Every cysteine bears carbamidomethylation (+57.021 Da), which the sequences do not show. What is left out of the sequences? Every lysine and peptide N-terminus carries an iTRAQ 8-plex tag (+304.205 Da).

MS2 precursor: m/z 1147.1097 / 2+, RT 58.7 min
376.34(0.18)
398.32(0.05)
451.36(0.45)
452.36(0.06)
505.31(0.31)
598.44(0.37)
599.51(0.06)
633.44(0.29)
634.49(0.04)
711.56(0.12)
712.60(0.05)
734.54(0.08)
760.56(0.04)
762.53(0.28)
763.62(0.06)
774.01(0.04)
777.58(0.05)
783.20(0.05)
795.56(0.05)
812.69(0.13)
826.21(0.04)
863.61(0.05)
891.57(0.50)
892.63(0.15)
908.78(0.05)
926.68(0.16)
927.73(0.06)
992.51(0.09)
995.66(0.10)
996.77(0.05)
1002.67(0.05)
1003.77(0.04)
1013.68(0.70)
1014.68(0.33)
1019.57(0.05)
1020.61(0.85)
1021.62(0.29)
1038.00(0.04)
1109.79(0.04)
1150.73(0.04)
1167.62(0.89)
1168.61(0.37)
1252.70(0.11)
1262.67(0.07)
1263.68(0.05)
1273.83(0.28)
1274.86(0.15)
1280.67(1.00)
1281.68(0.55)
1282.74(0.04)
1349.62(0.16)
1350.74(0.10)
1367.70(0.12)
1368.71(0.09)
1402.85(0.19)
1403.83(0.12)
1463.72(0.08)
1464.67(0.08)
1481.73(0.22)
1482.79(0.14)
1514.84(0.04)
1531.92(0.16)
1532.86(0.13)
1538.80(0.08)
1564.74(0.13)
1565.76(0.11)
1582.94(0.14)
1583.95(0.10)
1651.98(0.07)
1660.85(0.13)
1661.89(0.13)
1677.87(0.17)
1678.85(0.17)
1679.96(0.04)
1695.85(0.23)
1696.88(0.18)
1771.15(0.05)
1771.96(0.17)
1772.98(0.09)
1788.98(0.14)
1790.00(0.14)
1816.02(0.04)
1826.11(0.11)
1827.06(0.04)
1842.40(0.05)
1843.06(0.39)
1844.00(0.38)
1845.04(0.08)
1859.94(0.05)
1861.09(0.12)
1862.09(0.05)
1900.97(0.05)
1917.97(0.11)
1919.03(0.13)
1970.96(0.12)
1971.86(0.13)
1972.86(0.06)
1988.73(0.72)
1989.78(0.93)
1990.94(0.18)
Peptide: AEQEEEFISNTLFK
Estimated confidence: 0.99
Share of listed intensity explained: 77%; Cleavages seen: 13 of 13; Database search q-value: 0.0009; Protein match: Coiled-coil domain containing 6 (Ccdc6, D4AEK9); Location: 98-111
Peak annotations:
b_1 376.34
y_1 451.36
y_1 isotope 452.36
b_2 505.31
y_2 598.44
y_2 isotope 599.51
b_3 633.44
b_3 isotope 634.49
y_3 711.56
y_3 isotope 712.60
a_4 734.54
b_4 762.53
b_4 isotope 763.62
y_4-NH3 795.56
y_4 812.69
a_5 863.61
b_5 891.57
b_5 isotope 892.63
y_5 926.68
y_5 isotope 927.73
a_6 992.51
y_6-H2O 995.66
y_6-H2O isotope 996.77
b_6-H2O 1002.67
y_6 1013.68
y_6 isotope 1014.68
b_6 1020.61
b_6 isotope 1021.62
y_7-NH3 1109.79
b_7-NH3 1150.73
b_7 1167.62
b_7 isotope 1168.61
a_8 1252.70
b_8-H2O 1262.67
y_8 1273.83
y_8 isotope 1274.86
b_8 1280.67
b_8 isotope 1281.68
b_9 1367.70
b_9 isotope 1368.71
y_9 1402.85
y_9 isotope 1403.83
b_10-H2O 1463.72
b_10-NH3 1464.67
b_10 1481.73
b_10 isotope 1482.79
y_10-NH3 1514.84
y_10 1531.92
y_10 isotope 1532.86
b_11-H2O 1564.74
b_11 1582.94
b_11 isotope 1583.95
y_11 1660.85
y_11 isotope 1661.89
b_12-H2O 1677.87
b_12 1695.85
b_12 isotope 1696.88
y_12-NH3 1771.96
y_12-NH3 isotope 1772.98
y_12 1788.98
y_12 isotope 1790.00
b_13 1843.06
b_13 isotope 1844.00
y_13-NH3 1900.97
y_13 1917.97
y_13 isotope 1919.03

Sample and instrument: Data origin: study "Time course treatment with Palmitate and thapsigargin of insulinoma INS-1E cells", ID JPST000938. Material from Rattus rattus was analysed. Recorded for this sample: material: INS-1E insulinoma cells; strain: INS-1E. Protein cleavage by trypsin. The mass spectrometer used was LTQ Orbitrap Velos, with CID as the fragmentation method. Fragment tolerance: 0.5 m/z.